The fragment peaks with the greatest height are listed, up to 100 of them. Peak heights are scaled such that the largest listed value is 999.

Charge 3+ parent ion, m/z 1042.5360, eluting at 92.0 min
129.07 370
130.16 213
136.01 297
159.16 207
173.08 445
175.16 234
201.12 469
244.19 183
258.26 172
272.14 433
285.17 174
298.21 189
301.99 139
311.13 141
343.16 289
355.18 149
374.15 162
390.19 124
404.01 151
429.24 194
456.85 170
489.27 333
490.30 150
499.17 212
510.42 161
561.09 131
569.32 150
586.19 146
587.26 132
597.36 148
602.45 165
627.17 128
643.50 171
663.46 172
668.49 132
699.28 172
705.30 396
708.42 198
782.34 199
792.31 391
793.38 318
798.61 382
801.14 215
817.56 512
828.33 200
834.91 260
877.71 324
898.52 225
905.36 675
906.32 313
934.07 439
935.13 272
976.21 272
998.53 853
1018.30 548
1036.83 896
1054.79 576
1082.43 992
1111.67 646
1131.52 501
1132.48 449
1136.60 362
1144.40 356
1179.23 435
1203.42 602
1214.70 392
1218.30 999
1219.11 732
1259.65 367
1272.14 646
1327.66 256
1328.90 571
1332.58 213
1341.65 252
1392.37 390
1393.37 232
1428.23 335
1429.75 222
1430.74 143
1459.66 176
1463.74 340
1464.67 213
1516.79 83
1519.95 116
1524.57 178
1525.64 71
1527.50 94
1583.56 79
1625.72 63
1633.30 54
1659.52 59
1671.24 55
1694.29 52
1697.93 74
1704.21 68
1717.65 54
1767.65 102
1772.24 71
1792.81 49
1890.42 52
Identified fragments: y1 +R 175.16, y3 +SQ 390.19, y6 +GEE 705.30, y7 +S 792.31, y8 +L 905.36, y9 +I 1018.30, y10 +L 1131.52, y11 +Q 1259.65, y13 +GI 1429.75, y15++ +HT 834.91, y25++ 1392.37, y27++ +AA 1463.74, y28++ +L 1519.95, b2 +SL 201.12, b3 +A 272.14, b4 +A 343.16, b7 +QLD 699.28, b15++ 798.61, b17++ +TG 877.71, b18++ +I 934.07, b20++ +QL 1054.79, y2-H2O 285.17, a2 173.08, a3 244.19, prec-H2O+++ 1036.83, y8 isotope 906.32, y10 isotope 1132.48, y13 isotope 1430.74
Suggested sequence: SLAAQLDAAFRQGEHTGIQLILSGEESQR (prob. 98%)
Chemical formula: C133H217N41O46
Theoretical neutral mass: 3124.5901 Da
Precursor mass error: -1.3 ppm
Share of listed intensity explained: 37%
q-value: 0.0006
Order taken from the database: Q5-D7, A8-E14, G24-E26, S27-Q28

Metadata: The protease used was trypsin. Tandem mass spectra were obtained on Orbitrap Fusion by means of HCD fragmentation. Fragment tolerance: 0.5 m/z.